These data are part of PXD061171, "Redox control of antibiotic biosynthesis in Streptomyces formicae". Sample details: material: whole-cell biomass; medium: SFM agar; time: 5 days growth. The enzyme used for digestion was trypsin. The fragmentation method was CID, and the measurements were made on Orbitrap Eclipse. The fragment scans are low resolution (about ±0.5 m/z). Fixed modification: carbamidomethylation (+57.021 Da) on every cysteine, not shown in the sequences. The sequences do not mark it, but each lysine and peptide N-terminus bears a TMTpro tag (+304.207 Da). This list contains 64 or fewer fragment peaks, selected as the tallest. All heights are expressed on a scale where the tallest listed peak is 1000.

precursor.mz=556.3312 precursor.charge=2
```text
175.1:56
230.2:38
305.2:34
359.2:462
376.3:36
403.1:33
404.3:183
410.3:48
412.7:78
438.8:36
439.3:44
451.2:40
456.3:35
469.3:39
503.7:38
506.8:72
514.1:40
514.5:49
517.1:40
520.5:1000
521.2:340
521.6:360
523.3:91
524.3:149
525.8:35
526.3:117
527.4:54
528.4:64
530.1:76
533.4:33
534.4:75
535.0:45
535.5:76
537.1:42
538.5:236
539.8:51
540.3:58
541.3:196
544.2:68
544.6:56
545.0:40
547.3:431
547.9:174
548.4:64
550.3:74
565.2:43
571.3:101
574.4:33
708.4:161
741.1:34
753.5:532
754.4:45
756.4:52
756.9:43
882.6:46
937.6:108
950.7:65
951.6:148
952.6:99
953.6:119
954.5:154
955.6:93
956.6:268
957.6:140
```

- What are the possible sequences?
  VHPDALR
Chance of being right: 0.90

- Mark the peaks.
  175.1: y1+; 359.2: y3+; 376.3: a1+; 404.3: b1+; 456.3: y4-H2O+; 523.3: b2-H2O+; 524.3: b2-NH3+; 541.3: b2+; 547.3: precursor-H2O++; 571.3: y5+; 708.4: y6+; 753.5: b4+; 754.4: b4+ iso1; 937.6: b6+

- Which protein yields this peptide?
  Cysteine desulfurase (KY5_5643, A0A291QG43), residues 129 to 135.